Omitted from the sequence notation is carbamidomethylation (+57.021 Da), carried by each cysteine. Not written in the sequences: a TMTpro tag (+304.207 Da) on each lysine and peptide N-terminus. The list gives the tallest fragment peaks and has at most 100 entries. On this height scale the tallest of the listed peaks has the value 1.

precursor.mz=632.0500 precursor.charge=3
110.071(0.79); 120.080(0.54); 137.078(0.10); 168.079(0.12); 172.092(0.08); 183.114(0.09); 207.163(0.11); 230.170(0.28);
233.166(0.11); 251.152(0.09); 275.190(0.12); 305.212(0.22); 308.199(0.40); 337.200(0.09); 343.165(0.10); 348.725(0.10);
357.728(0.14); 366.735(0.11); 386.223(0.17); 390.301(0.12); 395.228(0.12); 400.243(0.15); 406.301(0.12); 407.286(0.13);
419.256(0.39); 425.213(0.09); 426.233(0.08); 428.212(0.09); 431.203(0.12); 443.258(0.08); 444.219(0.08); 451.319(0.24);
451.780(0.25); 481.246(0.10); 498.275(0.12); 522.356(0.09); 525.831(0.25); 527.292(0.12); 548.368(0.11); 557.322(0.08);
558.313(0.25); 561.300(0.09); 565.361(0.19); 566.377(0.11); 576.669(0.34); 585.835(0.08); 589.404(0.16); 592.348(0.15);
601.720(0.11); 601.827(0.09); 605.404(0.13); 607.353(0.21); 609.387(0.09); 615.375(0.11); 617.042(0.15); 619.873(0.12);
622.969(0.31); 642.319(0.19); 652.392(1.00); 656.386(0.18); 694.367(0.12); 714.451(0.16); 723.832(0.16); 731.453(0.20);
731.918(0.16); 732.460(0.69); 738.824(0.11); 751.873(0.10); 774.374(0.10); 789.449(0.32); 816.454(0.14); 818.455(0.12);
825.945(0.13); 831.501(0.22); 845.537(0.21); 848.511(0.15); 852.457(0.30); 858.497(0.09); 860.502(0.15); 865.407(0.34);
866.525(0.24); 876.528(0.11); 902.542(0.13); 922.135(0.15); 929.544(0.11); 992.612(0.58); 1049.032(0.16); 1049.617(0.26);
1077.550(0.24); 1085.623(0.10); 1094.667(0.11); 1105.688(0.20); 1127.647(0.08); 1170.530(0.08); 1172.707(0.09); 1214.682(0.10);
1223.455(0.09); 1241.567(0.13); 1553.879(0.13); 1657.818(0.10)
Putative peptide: NITVLFLHSNK
Posterior probability: 99%
Modified residues: only the fixed ones
Molecular formula: C75[13C]14H146N18[15N]4O22
Theoretical neutral mass: 1893.1333 Da
Error: -2.7 ppm
Matched intensity: 39%
Source protein: Erbin (ERBIN, Q96RT1)
Protein's organism: Homo sapiens
Measured neutral mass: 1893.128 Da
Residues whose order the peaks leave open: I2-V4
Fragment ions: 652.392 = y3, 110.071 = imm H, 732.460 = b4, 992.612 = b6, 120.080 = imm F, 419.256 = b1, 789.449 = y4, 1049.617 = y6, 451.780 = y5²⁺, 451.319 = y1, 305.212 = tag ion, 845.537 = b5, 1105.688 = b7, 565.361 = y2, 656.386 = b9-H2O²⁺, 386.223 = y4-H2O²⁺, 714.451 = b4-H2O, 902.542 = y5, 605.404 = a3, 395.228 = y4²⁺, 615.375 = b3-H2O, 443.258 = y5-NH3²⁺

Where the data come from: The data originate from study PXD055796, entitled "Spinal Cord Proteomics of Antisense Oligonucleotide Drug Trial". The sample originates from Homo sapiens. Conditions of this sample: run type: fraction series; material: spinal cord tissue; extract: high-pH reversed-phase peptide fraction; fraction: 49. Digestion of the proteins employed trypsin. MS2 spectra: HCD, acquired on Orbitrap Astral.